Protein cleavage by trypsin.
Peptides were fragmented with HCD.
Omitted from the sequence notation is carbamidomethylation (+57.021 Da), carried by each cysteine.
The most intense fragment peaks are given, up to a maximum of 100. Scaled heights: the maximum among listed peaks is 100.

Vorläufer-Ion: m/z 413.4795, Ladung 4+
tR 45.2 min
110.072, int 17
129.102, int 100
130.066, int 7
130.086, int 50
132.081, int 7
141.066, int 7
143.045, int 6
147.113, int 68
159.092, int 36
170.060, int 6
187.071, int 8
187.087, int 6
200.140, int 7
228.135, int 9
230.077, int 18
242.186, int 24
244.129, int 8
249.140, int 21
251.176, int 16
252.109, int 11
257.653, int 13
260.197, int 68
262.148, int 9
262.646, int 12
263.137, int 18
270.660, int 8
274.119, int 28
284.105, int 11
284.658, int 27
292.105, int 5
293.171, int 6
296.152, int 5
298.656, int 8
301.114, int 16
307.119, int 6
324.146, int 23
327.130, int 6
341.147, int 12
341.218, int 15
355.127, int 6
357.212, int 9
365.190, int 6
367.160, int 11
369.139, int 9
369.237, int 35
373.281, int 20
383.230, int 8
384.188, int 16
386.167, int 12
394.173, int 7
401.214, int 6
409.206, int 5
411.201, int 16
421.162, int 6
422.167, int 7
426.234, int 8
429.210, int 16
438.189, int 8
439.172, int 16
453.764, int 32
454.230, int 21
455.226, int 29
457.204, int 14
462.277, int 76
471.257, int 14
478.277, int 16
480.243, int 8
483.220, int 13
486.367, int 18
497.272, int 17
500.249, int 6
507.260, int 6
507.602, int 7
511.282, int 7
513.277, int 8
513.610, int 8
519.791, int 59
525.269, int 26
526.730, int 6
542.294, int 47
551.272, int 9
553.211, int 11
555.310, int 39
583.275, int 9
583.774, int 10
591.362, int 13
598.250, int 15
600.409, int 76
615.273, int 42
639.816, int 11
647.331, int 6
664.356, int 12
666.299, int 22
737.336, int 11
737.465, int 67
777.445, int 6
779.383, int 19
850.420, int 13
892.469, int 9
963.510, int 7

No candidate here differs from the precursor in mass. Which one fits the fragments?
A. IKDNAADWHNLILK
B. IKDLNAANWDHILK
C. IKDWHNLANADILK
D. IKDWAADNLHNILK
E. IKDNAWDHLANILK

Answer: A (IKDNAADWHNLILK).

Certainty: 99%
Annotation: 129.102 is y_1-H2O; 462.277 is y_7²⁺; 600.409 is y_5; 147.113 is y_1; 260.197 is y_2; 737.465 is y_6; 519.791 is y_8²⁺; 130.086 is y_1-NH3; 542.294 is b_5; 555.310 is y_9²⁺; 159.092 is imm(W); 369.237 is y_6²⁺; 453.764 is y_7-NH3²⁺; 525.269 is b_5-NH3; 242.186 is b_2; 324.146 is int(WH); 454.230 is b_4-NH3; 373.281 is y_3; 230.077 is int(DN); 263.137 is b_5-NH3²⁺; 486.367 is y_4; 110.072 is imm(H); 478.277 is int(HNLI); 429.210 is int(KDNA); 439.172 is int(DWH); 301.114 is int(DNA); 341.218 is int(NLI); 471.257 is b_4; 262.646 is b_5-H2O²⁺; 252.109 is int(HN); 639.816 is b_11²⁺; 583.774 is b_10²⁺ 13C; 357.212 is b_3; 583.275 is b_10²⁺; 228.135 is int(NL); 551.272 is int(WHNL); 513.610 is y_13³⁺ 13C; 244.129 is int(KD); 438.189 is int(WHN); 298.656 is b_6-NH3²⁺; 513.277 is y_13³⁺; 187.071 is int(AD); 200.140 is int(NL-CO); 511.282 is y_8-NH3²⁺; 296.152 is int(WH-CO)